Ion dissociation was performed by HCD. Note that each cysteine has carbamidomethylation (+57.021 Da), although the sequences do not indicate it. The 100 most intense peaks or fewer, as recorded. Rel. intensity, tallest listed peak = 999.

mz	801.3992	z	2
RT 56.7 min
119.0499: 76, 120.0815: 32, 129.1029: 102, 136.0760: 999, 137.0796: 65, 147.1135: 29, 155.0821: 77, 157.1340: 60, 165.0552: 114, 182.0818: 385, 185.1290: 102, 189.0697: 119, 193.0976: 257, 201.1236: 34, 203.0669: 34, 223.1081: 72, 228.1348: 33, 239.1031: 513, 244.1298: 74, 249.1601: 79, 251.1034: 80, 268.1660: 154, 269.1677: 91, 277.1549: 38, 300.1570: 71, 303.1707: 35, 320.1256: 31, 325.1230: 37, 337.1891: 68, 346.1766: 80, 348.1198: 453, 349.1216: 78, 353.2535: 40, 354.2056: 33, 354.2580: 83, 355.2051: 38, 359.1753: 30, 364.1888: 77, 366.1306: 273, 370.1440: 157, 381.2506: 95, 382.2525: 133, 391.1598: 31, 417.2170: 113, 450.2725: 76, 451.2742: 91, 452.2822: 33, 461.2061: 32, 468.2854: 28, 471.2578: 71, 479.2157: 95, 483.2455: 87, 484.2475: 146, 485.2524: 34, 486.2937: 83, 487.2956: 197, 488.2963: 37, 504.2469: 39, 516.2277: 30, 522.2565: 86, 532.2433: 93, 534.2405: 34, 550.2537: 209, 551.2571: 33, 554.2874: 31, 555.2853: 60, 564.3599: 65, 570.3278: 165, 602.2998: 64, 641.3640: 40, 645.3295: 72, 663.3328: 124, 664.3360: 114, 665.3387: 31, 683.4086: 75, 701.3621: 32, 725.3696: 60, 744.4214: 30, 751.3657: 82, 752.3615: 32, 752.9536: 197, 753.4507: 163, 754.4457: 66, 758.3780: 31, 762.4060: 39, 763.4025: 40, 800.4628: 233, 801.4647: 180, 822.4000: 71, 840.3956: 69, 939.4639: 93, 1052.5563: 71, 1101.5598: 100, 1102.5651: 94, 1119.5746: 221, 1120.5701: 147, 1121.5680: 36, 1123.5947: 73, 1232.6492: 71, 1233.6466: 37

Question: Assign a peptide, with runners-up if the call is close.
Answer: DSYLALVDKNIMGY
Est. probability: 0.99

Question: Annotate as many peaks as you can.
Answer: 136.0760 is immonium Y, 137.0796 is immonium Y M+1, 157.1340 is int. LA-CO, 182.0818 is y1, 185.1290 is int. LA, 189.0697 is int. MG, 203.0669 is b2, 223.1081 is int. SY-CO, 228.1348 is int. NI, 239.1031 is y2, 244.1298 is int. DK, 249.1601 is int. YL-CO, 251.1034 is int. SY, 277.1549 is int. YL, 346.1766 is int. SYL-H2O, 348.1198 is b3-H2O, 349.1216 is b3-H2O M+1, 359.1753 is int. NIM, 364.1888 is int. SYL, 366.1306 is b3, 370.1440 is y3, 461.2061 is b4-H2O, 471.2578 is int. DKNI, 479.2157 is b4, 522.2565 is a5, 532.2433 is b5-H2O, 550.2537 is b5, 551.2571 is b5 M+1, 645.3295 is b6-H2O, 663.3328 is b6, 725.3696 is y6, 762.4060 is b7, 840.3956 is y7, 939.4639 is y8, 1052.5563 is y9, 1101.5598 is b10-H2O, 1102.5651 is b10-H2O M+1, 1119.5746 is b10, 1120.5701 is b10 M+1, 1121.5680 is b10 M+2, 1123.5947 is y10, 1232.6492 is b11, 1233.6466 is b11 M+1

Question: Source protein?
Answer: Alsin (ALS2, Q96Q42), residues 678 to 691.

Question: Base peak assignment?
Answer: m/z 136.0760 is immonium Y: the immonium ion of tyrosine.

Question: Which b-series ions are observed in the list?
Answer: b2, b3, b4, b5, b6, b7, b10 and b11.

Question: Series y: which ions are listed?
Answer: y1, y2, y3, y6, y7, y8, y9 and y10.